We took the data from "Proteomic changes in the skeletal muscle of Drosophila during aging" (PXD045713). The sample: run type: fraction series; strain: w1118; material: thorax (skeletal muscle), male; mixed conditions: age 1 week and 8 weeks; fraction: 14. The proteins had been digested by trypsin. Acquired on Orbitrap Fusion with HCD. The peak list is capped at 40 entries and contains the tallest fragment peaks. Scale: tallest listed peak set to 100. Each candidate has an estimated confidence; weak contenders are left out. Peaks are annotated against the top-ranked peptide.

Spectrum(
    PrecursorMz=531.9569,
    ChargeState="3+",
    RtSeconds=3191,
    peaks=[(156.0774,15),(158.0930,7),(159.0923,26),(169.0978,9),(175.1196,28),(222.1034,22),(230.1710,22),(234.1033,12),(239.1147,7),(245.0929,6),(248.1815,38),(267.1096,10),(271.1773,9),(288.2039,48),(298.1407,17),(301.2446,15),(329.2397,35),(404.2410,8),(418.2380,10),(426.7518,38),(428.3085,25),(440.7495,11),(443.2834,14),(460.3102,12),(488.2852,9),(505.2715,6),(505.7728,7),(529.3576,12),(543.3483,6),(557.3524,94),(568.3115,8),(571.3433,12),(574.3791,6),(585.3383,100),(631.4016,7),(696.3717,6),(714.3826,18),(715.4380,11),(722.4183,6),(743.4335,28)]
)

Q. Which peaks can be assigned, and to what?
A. y1 +R at 175.1196 | y2 +L at 288.2039 | y4 +AE at 488.2852 | y5 +P at 585.3383 | y6 +E at 714.3826 | b1 +[TMT6plex]-V at 329.2397 | b2 +V at 428.3085 | b3 +E at 557.3524 | b4 +W at 743.4335 | b5^2+ +H at 440.7495 | b6^2+ +E at 505.2715 | y1-17 at 158.0930 | y2-17 at 271.1773 | y5-17 at 568.3115 | y6-18 at 696.3717 | a1 at 301.2446 | a3 at 529.3576 | a4 at 715.4380 | int PA at 169.0978 | int HE-28 at 239.1147 | int HE at 267.1096 | int EPA at 298.1407 | imm W at 159.0923 | intact tag at 230.1710 | b6^2+ iso1 at 505.7728

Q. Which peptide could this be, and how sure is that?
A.
#1 [TMT6plex]-VVEWHEPAELR (confidence 99%)

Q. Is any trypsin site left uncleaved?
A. None were missed.

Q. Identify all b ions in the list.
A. b1, b2, b3, b4, b5 and b6.

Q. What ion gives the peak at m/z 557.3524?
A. m/z 557.3524 is identified as b3, representing the first 3 residues (VVE), charge 1+.